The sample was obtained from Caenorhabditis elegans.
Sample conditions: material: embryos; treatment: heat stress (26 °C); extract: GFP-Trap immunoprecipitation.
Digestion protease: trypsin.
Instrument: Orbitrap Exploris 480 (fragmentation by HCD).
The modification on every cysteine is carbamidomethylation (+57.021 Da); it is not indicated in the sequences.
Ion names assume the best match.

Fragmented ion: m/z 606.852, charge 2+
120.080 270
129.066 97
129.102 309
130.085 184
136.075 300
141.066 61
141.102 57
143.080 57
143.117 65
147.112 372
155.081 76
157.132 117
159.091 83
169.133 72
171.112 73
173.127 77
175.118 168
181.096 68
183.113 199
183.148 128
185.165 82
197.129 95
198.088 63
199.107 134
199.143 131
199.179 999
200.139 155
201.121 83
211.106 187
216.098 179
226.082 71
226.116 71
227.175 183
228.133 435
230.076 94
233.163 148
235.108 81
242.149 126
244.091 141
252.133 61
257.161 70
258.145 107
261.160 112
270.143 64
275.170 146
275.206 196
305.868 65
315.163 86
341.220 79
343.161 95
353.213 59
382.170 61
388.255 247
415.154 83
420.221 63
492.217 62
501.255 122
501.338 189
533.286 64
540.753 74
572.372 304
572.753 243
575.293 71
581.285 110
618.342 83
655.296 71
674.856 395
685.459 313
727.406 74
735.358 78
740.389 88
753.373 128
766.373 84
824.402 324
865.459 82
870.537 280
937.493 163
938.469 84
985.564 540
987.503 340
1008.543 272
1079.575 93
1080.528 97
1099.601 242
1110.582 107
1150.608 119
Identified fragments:
129.102 → y1-H2O
130.085 → y1-NH3
147.112 → y1
200.139 → a2
211.106 → b2-NH3
228.133 → b2
257.161 → y2-H2O
258.145 → y2-NH3
275.170 → y2
315.163 → a3
343.161 → b3
382.170 → b4-H2O
388.255 → y3
415.154 → int(NDGQ)
501.338 → y4
572.372 → y5
685.459 → y6
870.537 → y8
985.564 → y9
1099.601 → y10
Top hit: LNDGQLALLQK (confidence 0.99)
PTMs: none
Monoisotopic mass: 1211.6874 Da
Share of listed intensity explained: 33%
Bond coverage: 9 of 10
Source protein: FLYWCH transcription factor 3 (flh-3, Q9XWQ6)
Protein positions: 27-37
Protein's organism: Caenorhabditis elegans
Stretches of unproven order: G4-Q5